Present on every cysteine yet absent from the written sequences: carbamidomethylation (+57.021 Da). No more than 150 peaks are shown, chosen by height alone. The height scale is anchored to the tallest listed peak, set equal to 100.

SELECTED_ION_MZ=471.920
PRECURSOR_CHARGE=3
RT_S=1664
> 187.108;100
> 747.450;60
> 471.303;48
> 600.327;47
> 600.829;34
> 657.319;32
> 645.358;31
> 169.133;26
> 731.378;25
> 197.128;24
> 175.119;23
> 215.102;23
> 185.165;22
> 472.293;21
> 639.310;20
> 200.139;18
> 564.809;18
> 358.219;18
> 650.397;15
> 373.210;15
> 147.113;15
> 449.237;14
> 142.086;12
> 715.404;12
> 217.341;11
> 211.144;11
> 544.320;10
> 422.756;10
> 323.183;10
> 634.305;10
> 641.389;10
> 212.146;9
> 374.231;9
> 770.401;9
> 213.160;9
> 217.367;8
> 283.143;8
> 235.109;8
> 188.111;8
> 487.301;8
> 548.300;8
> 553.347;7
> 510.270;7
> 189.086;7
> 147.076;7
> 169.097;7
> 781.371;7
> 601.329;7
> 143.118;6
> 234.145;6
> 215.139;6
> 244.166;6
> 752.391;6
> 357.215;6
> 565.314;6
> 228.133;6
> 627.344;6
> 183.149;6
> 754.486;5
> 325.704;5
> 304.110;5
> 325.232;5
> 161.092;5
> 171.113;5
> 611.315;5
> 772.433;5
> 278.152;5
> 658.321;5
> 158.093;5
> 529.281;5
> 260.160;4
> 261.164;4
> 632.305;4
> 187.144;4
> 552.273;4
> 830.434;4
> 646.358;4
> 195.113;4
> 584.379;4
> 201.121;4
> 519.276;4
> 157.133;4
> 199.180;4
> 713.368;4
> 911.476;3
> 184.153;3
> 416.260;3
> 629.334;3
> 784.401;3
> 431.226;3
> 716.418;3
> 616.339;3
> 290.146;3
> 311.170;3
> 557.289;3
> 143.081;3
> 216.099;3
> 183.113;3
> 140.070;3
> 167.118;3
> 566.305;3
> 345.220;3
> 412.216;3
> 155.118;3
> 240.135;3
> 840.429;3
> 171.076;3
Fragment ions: 175.119: y1 | 416.260: y3 | 487.301: y4 | 544.320: y5 | 772.433: y7 | 564.809: y10^2 | 600.327: y11^2 | 215.102: b2 | 158.093: y1-17 | 611.315: b12-18^2 | 187.108: a2 | 228.133: int(VGA) | 188.111: a2 iso1 | 565.314: y10^2 iso1 | 600.829: y11^2 iso1 | 601.329: y11^2 iso2
Peptide: DVAAEREVGALQR
Reliability: confident
Next best: none in contention
Modifications: none
Formula: C58H100N20O21
Monoisotopic mass: 1412.7372 Da
Explained intensity: 27%
Bonds covered: 7 of 12
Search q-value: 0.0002
From protein: Periplakin (PPL, F1N2K8)
Residues: 1235-1247
Organism: Bos taurus
Neutral mass: 1412.738 Da
Residues whose order the peaks leave open: D1-V2, A4-R6, E7-V8, L11-Q12
Probably mixed in: EIREELPVNTSK [z=3] - 147.113: y1 | 234.145: y2 | 449.237: y4 | 548.300: y5 | 645.358: y6 | 657.319: b5 | 770.401: b6

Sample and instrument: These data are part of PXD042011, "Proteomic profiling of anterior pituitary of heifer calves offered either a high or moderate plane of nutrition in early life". Organism: Bos taurus. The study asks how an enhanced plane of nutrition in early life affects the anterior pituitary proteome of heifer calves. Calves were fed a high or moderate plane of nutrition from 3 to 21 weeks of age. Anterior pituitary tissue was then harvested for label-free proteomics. Conditions of this sample: material: anterior pituitary; time: 21 weeks of age. Protein digestion was performed with trypsin. Acquisition details: instrument Q Exactive HF, fragmentation HCD.